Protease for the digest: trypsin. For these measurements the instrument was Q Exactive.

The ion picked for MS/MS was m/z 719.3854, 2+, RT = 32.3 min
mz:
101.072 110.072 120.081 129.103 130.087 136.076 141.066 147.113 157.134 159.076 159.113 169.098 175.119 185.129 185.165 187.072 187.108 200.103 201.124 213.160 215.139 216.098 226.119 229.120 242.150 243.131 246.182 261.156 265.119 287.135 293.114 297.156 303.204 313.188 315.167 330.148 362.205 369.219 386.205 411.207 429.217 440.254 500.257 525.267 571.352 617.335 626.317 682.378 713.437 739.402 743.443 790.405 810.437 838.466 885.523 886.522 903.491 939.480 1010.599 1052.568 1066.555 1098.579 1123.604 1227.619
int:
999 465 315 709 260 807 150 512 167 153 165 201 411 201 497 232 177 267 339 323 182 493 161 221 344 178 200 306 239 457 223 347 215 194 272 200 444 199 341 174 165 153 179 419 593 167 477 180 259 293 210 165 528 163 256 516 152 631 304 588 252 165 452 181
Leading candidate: VSQALETLAYTNK (confident)
Modifications: none | Formula: C63H104N16O22 | Calculated mass: 1436.7511 Da | Precursor error: +3.6 ppm | Bonds covered: 9 of 12 | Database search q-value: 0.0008 | Observed mass: 1436.756 Da
Explained peaks: immonium Q 101.072, y1-H2O 129.103, y1-NH3 130.087, immonium Y 136.076, y1 147.113, a2 159.113, b2-H2O 169.098, b2 187.108, y2 261.156, int. SQA 287.135, b3-H2O 297.156, int. QAL 313.188, b3 315.167, y3 362.205, b4 386.205, y4 525.267, y11-H2O²⁺ 617.335, y7 810.437, y8 939.480, y9 1052.568, y10 1123.604